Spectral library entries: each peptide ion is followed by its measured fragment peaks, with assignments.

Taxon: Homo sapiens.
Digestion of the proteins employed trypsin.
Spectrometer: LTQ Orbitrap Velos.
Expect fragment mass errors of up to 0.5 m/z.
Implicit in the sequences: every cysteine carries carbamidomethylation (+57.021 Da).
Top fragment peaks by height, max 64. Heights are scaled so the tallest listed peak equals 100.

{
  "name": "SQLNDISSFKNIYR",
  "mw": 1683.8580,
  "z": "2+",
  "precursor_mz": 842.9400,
  "mz": [451.10, 505.04, 506.09, 507.69, 523.02, 561.69, 564.20, 565.29, 566.24, 601.24, 616.75, 619.34, 621.78, 636.19, 666.53, 671.13, 678.91, 693.33, 694.51, 703.07, 719.34, 726.92, 727.71, 735.39, 736.21, 740.24, 769.73, 804.75, 810.65, 816.62, 819.29, 824.65, 825.58, 832.25, 833.73, 834.40, 866.28, 921.07, 927.34, 928.39, 936.71, 966.88, 975.22, 992.23, 997.25, 1014.42, 1015.46, 1019.56, 1110.88, 1127.54, 1128.49, 1141.47, 1197.52, 1224.09, 1224.98, 1234.20, 1242.53, 1243.55, 1347.56, 1348.79, 1356.68, 1357.48, 1452.66, 1469.43],
  "height": [21, 5, 7, 5, 7, 5, 7, 24, 8, 5, 6, 8, 6, 5, 11, 7, 11, 11, 6, 5, 5, 15, 5, 58, 9, 6, 6, 6, 5, 22, 10, 19, 22, 6, 22, 30, 10, 6, 25, 11, 5, 5, 5, 6, 6, 100, 17, 6, 5, 46, 14, 9, 5, 6, 5, 6, 24, 8, 11, 6, 13, 7, 7, 6],
  "ion": ["y3+", "", "", "y8++", "", "", "y9++", "y4+", "y4+ M+1", "", "", "", "y10++", "", "", "b6+", "y11++", "y5+", "y5+ M+1", "", "", "", "", "y12++", "", "b7-H2O+", "", "", "", "", "", "", "", "", "parent-H2O++", "", "", "", "y7+", "y7+ M+1", "", "", "", "b9+", "", "y8+", "y8+ M+1", "", "", "y9+", "y9+ M+1", "", "", "", "", "", "y10+", "y10+ M+1", "b12+", "", "y11+", "", "y12-NH3+", ""]
}
How sure: near certain

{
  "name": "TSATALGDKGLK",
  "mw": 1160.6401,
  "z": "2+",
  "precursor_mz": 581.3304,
  "mz": [211.10, 212.21, 253.21, 317.25, 318.19, 349.99, 361.02, 396.27, 414.29, 421.21, 426.94, 445.30, 451.75, 465.26, 466.33, 469.14, 470.02, 476.24, 478.24, 482.13, 483.16, 487.57, 496.55, 502.34, 521.48, 527.22, 528.36, 532.10, 537.23, 538.01, 541.05, 545.51, 547.37, 550.53, 559.34, 560.55, 563.38, 564.39, 565.83, 566.90, 572.13, 572.94, 599.38, 601.35, 617.38, 618.62, 673.00, 698.84, 700.20, 703.70, 716.71, 730.62, 731.57, 742.99, 753.36, 754.44, 761.42, 774.62, 801.48, 802.37, 807.53, 902.48, 903.40, 1015.57],
  "height": [7, 10, 23, 13, 6, 13, 10, 7, 17, 7, 7, 31, 12, 6, 43, 6, 7, 17, 7, 7, 19, 28, 8, 23, 20, 19, 14, 10, 7, 8, 9, 19, 9, 22, 25, 13, 23, 21, 12, 11, 100, 31, 12, 6, 65, 6, 7, 10, 10, 12, 8, 34, 15, 7, 8, 10, 13, 6, 34, 8, 12, 20, 10, 20],
  "ion": ["", "", "", "y3+", "", "", "", "", "b5-H2O+", "", "", "y4+", "y9++ or b10++", "", "", "", "", "", "", "", "", "y10++", "", "", "", "b6-H2O+", "", "", "", "", "", "", "", "", "", "", "", "", "", "", "parent-H2O++", "", "y6-H2O+", "", "y6+", "", "", "", "", "", "", "y7+", "y7+ M+1", "", "", "", "", "", "y8+", "y8+ M+1", "", "b10+ or y9+", "", "b11+"]
}
How sure: near certain

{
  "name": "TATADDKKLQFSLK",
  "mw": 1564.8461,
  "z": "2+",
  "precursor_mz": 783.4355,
  "mz": [347.25, 403.21, 442.21, 494.33, 496.45, 554.02, 556.95, 558.17, 575.06, 592.77, 604.35, 611.53, 622.34, 623.57, 647.11, 651.23, 683.57, 688.66, 692.45, 696.99, 697.61, 701.27, 701.97, 703.24, 710.51, 719.20, 719.88, 733.46, 735.30, 736.34, 748.26, 752.14, 752.86, 756.51, 761.61, 765.60, 766.30, 774.30, 774.95, 831.15, 846.39, 863.31, 864.35, 926.12, 944.46, 973.45, 991.54, 992.52, 1055.49, 1072.55, 1073.52, 1075.56, 1089.60, 1106.61, 1107.59, 1146.53, 1201.81, 1219.58, 1220.73, 1221.57, 1222.54, 1247.39, 1306.67, 1393.96],
  "height": [7, 6, 9, 25, 5, 11, 17, 6, 13, 7, 5, 12, 9, 6, 17, 6, 5, 26, 7, 19, 64, 15, 17, 7, 56, 54, 25, 8, 27, 5, 17, 6, 19, 7, 30, 100, 7, 85, 67, 11, 6, 29, 12, 10, 8, 9, 48, 26, 5, 14, 9, 12, 5, 30, 22, 6, 6, 19, 8, 18, 9, 8, 5, 5],
  "ion": ["y3+", "", "b5-H2O+", "y4+", "y8++", "y9++", "", "", "b6+", "", "y5-H2O+", "y10++", "y5+", "", "y11++", "", "", "", "", "", "y12++", "", "", "b7+", "b13++", "", "", "", "y6+", "y6+ M+1", "", "", "", "", "", "", "", "parent-H2O++", "", "", "y7-NH3+", "y7+", "y7+ M+1", "", "b9+", "y8-H2O+", "y8+", "y8+ M+1", "b10-NH3+", "b10+", "b10+ M+1", "", "y9-NH3+", "y9+", "y9+ M+1", "", "", "b11+", "b11+ M+1", "y10+", "y10+ M+1", "", "b12+", ""]
}
How sure: near certain

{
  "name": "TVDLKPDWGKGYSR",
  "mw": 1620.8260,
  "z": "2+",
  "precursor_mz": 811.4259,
  "mz": [316.06, 341.22, 411.19, 482.12, 533.18, 541.33, 597.30, 606.22, 607.41, 612.23, 625.34, 631.51, 640.29, 645.50, 653.89, 667.42, 695.57, 696.40, 704.73, 711.33, 723.38, 734.91, 741.13, 744.40, 745.22, 748.19, 754.15, 761.83, 769.21, 770.24, 781.17, 785.51, 789.63, 793.67, 794.42, 802.36, 803.02, 853.28, 854.33, 869.38, 874.29, 875.40, 968.42, 998.25, 999.50, 1065.30, 1066.43, 1067.33, 1068.29, 1074.60, 1082.56, 1127.56, 1140.31, 1145.33, 1146.34, 1151.31, 1153.46, 1193.35, 1194.79, 1279.58, 1282.53, 1288.16, 1408.49, 1419.76],
  "height": [13, 3, 4, 6, 11, 4, 8, 6, 8, 4, 5, 3, 32, 4, 37, 4, 16, 7, 16, 8, 4, 4, 4, 5, 3, 5, 10, 4, 13, 4, 5, 3, 15, 9, 5, 14, 16, 31, 8, 4, 4, 4, 3, 7, 5, 100, 36, 3, 3, 3, 5, 4, 6, 22, 4, 10, 5, 9, 4, 9, 5, 4, 5, 6],
  "ion": ["b3+", "", "b4-H2O+", "y4+", "y9++", "", "y10++", "", "", "", "", "", "", "", "y11++", "", "", "", "", "y12++", "", "", "", "", "", "", "", "", "b7+", "b7+ M+1", "", "", "", "", "", "parent-H2O++", "", "y7+", "y7+ M+1", "", "", "", "y8+", "", "", "y9+", "y9+ M+1", "", "", "", "", "", "b10+", "", "", "", "", "y10+", "", "", "", "", "", ""]
}
How sure: near certain